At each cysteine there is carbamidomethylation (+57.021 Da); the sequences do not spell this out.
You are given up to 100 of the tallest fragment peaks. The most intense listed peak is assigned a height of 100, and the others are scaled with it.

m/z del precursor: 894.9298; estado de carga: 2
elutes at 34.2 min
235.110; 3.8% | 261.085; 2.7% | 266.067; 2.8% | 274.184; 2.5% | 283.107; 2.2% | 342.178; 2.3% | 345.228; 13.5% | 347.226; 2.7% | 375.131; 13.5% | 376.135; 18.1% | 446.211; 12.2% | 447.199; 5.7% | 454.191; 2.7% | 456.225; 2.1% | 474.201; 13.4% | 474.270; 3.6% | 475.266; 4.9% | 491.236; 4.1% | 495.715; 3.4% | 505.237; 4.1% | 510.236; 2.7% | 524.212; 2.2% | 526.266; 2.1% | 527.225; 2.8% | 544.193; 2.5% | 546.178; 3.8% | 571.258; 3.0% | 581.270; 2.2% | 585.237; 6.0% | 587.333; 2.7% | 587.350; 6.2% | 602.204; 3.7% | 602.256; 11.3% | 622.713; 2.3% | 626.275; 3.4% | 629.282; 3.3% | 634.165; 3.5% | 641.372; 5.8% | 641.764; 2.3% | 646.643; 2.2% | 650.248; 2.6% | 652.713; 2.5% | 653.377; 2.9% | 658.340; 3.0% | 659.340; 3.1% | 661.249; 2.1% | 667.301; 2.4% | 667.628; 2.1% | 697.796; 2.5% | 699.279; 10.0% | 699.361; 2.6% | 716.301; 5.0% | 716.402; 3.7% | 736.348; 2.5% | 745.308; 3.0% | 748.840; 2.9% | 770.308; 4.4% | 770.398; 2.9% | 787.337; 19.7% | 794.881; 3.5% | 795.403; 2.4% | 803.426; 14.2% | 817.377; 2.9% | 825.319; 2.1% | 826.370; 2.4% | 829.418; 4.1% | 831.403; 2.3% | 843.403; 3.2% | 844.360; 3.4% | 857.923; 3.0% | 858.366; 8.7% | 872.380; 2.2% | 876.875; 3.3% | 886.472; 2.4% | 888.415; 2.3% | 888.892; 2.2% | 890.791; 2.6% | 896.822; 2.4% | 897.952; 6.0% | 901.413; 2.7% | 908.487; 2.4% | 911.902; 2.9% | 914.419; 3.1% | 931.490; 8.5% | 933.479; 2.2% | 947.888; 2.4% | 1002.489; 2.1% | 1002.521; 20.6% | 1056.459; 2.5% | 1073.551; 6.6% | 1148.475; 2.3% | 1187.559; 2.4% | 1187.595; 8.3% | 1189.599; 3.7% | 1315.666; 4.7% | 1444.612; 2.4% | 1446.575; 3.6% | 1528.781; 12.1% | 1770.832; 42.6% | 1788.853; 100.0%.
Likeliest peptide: MENVQNAAQSELEAVR, 0.99
Modified residues: none
Calculated monoisotopic mass: 1787.8472 Da
Bonds covered: 14 of 15
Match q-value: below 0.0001
Measured neutral mass: 1787.845 Da
Fragment ions:
274.184  y2
342.178  internal NVQ
345.228  y3
375.131  b3
474.201  b4
474.270  y4
585.237  b5-NH3
587.350  y5
602.256  b5
658.340  y12^2
699.279  b6-NH3
699.361  y6-NH3
716.301  b6
716.402  y6
770.308  b7-NH3
787.337  b7
803.426  y7
829.418  y15^2
858.366  b8
931.490  y8
1002.521  y9
1056.459  b10-NH3
1073.551  y10
1187.595  y11
1315.666  y12
1444.612  b13
1528.781  y14
1788.853  parent

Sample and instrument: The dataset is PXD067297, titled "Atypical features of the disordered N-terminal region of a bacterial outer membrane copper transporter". The sample was obtained from Caulobacter vibrioides NA1000. Sample details: strain: NA1000; medium: PYE. Proteins were digested with trypsin. The spectra were recorded on timsTOF Pro.